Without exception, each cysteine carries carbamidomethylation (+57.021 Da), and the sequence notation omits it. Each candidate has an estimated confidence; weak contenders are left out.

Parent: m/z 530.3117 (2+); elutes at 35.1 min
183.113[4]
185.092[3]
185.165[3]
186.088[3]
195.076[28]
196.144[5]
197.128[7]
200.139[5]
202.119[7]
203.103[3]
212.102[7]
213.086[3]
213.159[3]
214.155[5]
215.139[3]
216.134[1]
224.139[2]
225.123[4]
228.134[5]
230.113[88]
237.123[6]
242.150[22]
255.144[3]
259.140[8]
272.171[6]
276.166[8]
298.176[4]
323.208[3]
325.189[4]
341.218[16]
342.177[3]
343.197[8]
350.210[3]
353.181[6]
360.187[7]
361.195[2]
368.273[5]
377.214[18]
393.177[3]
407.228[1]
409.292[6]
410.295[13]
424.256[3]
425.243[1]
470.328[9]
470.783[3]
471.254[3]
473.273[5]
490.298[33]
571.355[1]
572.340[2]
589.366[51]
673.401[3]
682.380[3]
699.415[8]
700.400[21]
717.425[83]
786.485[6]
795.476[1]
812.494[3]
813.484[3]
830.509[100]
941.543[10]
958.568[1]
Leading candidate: TQIQVLTTR [very strong, 99%]
Modified residues: none | Calculated monoisotopic mass: 1058.6084 Da | Share of listed intensity explained: 81% | Cleavages seen: 7 of 8 | Observed mass: 1058.609 Da | Order taken from the database: T8-R9
Peak labels:
* 185.092 = TT-H2O internal
* 185.165 = VL-CO internal
* 197.128 = LT-H2O internal
* 200.139 = QV-CO internal
* 202.119 = a2
* 203.103 = TT internal
* 212.102 = b2-H2O
* 213.086 = b2-NH3
* 213.159 = VL internal
* 214.155 = QI-CO internal
* 215.139 = LT internal
* 228.134 = QV internal
* 230.113 = b2
* 242.150 = QI internal
* 259.140 = y2-NH3
* 276.166 = y2
* 325.189 = b3-H2O
* 341.218 = IQV internal
* 343.197 = b3
* 350.210 = y6-H2O++
* 360.187 = y3-NH3
* 377.214 = y3
* 470.783 = y8-H2O++
* 471.254 = b4
* 473.273 = y4-NH3
* 490.298 = y4
* 571.355 = y5-H2O
* 572.340 = y5-NH3
* 589.366 = y5
* 699.415 = y6-H2O
* 700.400 = y6-NH3
* 717.425 = y6
* 812.494 = y7-H2O
* 813.484 = y7-NH3
* 830.509 = y7
* 941.543 = y8-NH3
* 958.568 = y8

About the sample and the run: Source organism: Leishmania mexicana MHOM/GT/2001/U1103. Conditions of this sample: strain: MHOM/GT/2001/U1103 Cas9 T7; material: flagellar skeletons (axonemes) of promastigotes; genotype: parental (Cas9 T7); extract: detergent- and salt-insoluble flagellar skeleton fraction. Enzyme: trypsin. Acquisition details: instrument Q Exactive, fragmentation HCD.